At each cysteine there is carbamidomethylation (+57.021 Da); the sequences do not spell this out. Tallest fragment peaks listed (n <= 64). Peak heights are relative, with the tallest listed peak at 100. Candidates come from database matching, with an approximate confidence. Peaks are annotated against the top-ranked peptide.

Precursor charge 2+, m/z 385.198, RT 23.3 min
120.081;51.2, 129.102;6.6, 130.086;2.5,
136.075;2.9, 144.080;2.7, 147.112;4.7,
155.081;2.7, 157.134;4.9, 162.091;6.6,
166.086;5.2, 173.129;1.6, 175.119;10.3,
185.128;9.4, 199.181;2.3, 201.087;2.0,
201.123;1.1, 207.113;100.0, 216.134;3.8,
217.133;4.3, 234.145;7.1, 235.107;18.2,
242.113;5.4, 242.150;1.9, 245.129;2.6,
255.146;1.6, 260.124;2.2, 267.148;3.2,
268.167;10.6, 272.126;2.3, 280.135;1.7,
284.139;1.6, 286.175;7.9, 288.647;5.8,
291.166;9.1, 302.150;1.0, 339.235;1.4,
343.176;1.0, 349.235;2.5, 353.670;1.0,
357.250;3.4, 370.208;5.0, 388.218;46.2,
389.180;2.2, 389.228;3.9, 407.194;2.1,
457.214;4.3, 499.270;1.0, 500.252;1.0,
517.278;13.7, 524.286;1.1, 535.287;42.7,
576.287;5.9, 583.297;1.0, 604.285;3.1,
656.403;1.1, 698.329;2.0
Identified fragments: 207.113 a2+ | 120.081 immonium F | 388.218 y4+ | 535.287 y5+ | 235.107 b2+ | 517.278 y5-H2O+ | 291.166 y3+ | 234.145 y2+ | 129.102 y1-H2O+ | 242.113 internal-PGS | 370.208 y4-H2O+ | 147.112 y1+ | 217.133 internal-FP-CO | 216.134 y2-H2O+ | 155.081 internal-PG | 245.129 internal-FP | 130.086 y1-NH3+ | 389.180 internal-FPGS | 302.150 internal-FPG
ID: SFFPGSK (0.98)
Modified residues: none | Chemical formula: C37H52N8O10 | Matched intensity: 73%

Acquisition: Protease: trypsin. The fragments were produced by HCD.